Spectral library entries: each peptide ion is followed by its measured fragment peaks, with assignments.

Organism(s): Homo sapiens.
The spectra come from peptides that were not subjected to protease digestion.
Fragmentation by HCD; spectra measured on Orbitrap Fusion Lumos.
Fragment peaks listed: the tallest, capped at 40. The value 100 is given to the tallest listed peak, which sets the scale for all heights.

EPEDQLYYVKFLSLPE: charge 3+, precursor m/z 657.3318
• 120.08(7.6) imm. F
• 129.10(6.8)
• 136.08(8.0) imm. Y
• 148.06(1.7) y1
• 178.26(4.5)
• 181.10(1.7)
• 204.09(1.7)
• 209.09(3.2) b2-H2O
• 227.10(3.6) b2
• 233.16(2.8)
• 245.11(100.0) y2
• 266.19(2.5)
• 274.09(1.7)
• 330.18(2.4)
• 338.13(2.6) b3-H2O
• 342.13(1.8) int PED
• 355.12(1.9) int EDQ-H2O
• 373.13(1.9) int EDQ
• 453.16(4.7) b4-H2O
• 458.28(3.1)
• 470.19(5.8) int PEDQ
• 476.29(2.6) int KFLS
• 563.21(2.1)
• 571.36(2.9)
• 581.22(12.5) b5-H2O
• 583.27(1.8) int PEDQL
• 589.37(5.6)
• 599.23(1.7) b5
• 688.44(1.9)
• 694.30(15.0) b6-H2O
• 712.32(3.6) b6
• 738.42(2.2)
• 851.50(1.9)
• 857.37(7.9) b7-H2O
• 875.38(3.7) b7
• 1014.57(1.8)
• 1020.43(3.7) b8-H2O
• 1038.44(3.1) b8
• 1119.50(2.4) b9-H2O
• 1137.51(4.7) b9
Assignment confidence: high